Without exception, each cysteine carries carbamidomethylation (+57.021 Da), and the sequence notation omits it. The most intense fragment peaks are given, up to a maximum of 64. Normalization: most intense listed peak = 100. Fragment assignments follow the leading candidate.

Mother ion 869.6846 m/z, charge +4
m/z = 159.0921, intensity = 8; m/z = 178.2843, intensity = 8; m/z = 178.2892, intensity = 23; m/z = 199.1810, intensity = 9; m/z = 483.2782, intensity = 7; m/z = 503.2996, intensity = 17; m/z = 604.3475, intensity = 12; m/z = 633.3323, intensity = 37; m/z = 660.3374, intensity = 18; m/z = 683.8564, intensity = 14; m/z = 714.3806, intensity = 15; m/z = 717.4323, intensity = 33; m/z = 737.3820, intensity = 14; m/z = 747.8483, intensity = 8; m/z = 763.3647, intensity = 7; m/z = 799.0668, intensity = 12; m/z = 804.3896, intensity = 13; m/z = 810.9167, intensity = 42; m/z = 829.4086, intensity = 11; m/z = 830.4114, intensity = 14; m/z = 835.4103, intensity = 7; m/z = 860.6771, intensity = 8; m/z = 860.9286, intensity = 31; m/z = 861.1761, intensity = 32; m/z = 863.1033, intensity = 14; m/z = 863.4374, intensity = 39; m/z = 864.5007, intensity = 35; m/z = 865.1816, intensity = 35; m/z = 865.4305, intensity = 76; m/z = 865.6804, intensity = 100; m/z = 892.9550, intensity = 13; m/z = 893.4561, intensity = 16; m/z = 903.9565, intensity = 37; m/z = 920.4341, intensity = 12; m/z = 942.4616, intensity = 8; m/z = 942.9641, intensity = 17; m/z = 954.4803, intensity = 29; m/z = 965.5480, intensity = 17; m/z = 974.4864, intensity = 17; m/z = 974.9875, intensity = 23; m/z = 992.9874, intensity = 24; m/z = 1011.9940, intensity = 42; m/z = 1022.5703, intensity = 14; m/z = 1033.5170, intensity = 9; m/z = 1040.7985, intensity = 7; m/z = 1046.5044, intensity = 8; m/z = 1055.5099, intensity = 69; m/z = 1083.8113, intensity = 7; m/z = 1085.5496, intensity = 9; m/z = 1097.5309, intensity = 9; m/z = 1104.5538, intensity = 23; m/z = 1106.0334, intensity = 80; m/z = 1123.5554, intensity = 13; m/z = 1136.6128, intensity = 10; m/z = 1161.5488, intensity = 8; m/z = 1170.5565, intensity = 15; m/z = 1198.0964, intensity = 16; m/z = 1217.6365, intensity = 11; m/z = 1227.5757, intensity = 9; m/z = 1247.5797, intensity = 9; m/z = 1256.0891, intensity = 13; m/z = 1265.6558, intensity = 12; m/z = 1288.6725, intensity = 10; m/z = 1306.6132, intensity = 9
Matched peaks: y5 = 660.3374, y8 = 1033.5170, y9 = 1104.5538, y10 = 1217.6365, y11 = 1288.6725, y13++ = 737.3820, y14++ = 810.9167, y15++ = 903.9565, y16++ = 954.4803, y17++ = 1011.9940, y18++ = 1055.5099, y19++ = 1106.0334, y20++ = 1170.5565, y21++ = 1227.5757, y22++ = 1256.0891, y23++ = 1306.6132, y24+++ = 920.4341, b4 = 503.2996, b5 = 604.3475, b6 = 717.4323, b7 = 864.5007, b8 = 965.5480, b8++ = 483.2782, b9 = 1022.5703, b10 = 1136.6128, b11 = 1265.6558, b11++ = 633.3323, b12++ = 683.8564, b15++ = 835.4103, y18-H2O++ = 1046.5044, y19-NH3++ = 1097.5309, y20-H2O++ = 1161.5488, y22-NH3++ = 1247.5797, b17-H2O++ = 992.9874, p-H2O++++ = 865.1816, p-NH3++++ = 865.4305, W immonium = 159.0921, p-NH3++++ 13C = 865.6804
Best candidate: KNFITLFTGNETSDTWFNAAIAMNKPWSE[Methyl]K, very likely
Mods: methylation on E29 | Error: +5.0 ppm | Backbone bonds with an ion: 19 of 29 | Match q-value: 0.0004

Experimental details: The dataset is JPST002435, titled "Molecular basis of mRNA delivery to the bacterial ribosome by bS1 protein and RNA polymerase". The sample material stems from Escherichia coli. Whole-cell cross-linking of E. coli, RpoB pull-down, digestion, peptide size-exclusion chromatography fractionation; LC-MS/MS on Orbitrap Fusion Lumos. Sample conditions: fraction: peptide SEC fraction 6. enzyme=trypsin. The mass spectrometer used was Orbitrap Fusion Lumos, with HCD as the fragmentation method.